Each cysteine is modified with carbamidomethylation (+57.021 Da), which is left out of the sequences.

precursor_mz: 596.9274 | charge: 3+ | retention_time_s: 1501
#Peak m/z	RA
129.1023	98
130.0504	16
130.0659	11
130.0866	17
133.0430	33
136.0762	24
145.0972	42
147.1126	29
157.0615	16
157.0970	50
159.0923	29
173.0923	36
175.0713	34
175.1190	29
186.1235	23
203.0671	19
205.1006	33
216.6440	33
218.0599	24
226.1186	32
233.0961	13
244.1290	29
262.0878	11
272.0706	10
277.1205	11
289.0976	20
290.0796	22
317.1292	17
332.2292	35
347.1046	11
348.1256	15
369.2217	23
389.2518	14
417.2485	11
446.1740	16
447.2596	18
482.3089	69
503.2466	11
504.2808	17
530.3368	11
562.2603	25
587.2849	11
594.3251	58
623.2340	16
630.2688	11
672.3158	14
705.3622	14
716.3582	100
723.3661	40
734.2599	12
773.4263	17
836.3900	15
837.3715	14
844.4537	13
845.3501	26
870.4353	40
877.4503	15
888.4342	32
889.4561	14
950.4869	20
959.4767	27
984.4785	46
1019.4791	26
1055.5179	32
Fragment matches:
147.1126 → y1
332.2292 → y3
447.2596 → y4
594.3251 → y5
723.3661 → y6
870.4353 → y7
984.4785 → y8
1055.5179 → y9
845.3501 → y14++
157.0970 → b2
317.1292 → b3
446.1740 → b4
734.2599 → b6
130.0866 → y1-NH3
705.3622 → y6-H2O
129.1023 → a2
347.1046 → int GCE
133.0430 → imm. C(cam)
Peptide: VGCECQANFEFDGKK, probability 0.99
Monoisotopic mass: 1787.7607 Da | Source protein: pyruvate dehydrogenase (NADP(+)) (QR46_1528, A0A132NWP1) | Protein's organism: Giardia duodenalis | Observed mass: 1787.760 Da | Order not shown by the fragments: C5-Q6, G13-K14

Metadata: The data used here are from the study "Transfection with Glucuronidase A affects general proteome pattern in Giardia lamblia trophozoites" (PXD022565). Species sampled: Giardia duodenalis assemblage B. Digested with trypsin. Fragment spectra were generated by HCD and measured on Q Exactive HF.